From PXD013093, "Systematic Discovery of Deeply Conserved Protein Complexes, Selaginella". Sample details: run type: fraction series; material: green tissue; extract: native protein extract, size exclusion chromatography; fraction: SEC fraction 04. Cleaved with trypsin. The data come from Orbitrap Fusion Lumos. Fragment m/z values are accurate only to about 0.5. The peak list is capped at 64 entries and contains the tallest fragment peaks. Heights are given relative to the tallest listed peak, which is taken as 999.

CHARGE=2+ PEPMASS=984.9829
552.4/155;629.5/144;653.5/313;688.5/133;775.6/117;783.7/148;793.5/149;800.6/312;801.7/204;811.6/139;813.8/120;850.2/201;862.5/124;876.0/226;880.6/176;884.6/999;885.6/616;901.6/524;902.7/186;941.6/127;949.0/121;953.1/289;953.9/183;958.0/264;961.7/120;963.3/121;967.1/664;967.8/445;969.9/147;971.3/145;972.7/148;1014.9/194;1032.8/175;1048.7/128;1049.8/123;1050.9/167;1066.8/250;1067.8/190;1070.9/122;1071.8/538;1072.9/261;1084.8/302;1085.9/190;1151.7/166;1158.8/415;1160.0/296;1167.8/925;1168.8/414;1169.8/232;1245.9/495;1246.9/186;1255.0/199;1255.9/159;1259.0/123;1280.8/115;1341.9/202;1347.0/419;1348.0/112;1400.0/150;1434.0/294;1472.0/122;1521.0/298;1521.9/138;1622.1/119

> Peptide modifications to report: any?
Negative.

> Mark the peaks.
y5+ (552.4) | y6+ (653.5) | b8-H2O+ (793.5) | y7+ (800.6) | y7+ 13C (801.7) | b8+ (811.6) | b9-H2O+ (880.6) | y8-NH3+ (884.6) | y8-NH3+ 13C (885.6) | y8+ (901.6) | y8+ 13C (902.7) | y10+ (1071.8) | y10+ 13C (1072.9) | y11+ (1158.8) | y11+ 13C (1160.0) | y12+ (1245.9) | y12+ 13C (1246.9) | y13+ (1347.0) | y13+ 13C (1348.0) | b14-H2O+ (1400.0) | y14+ (1434.0) | y15+ (1521.0) | y15+ 13C (1521.9) | y16+ (1622.1)

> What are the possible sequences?
FTVTSSTSSGITFTSFGNK (confidence 99%)

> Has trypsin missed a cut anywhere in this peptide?
No site was missed.

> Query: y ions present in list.
y5, y6, y7, y8, y10, y11, y12, y13, y14, y15 and y16.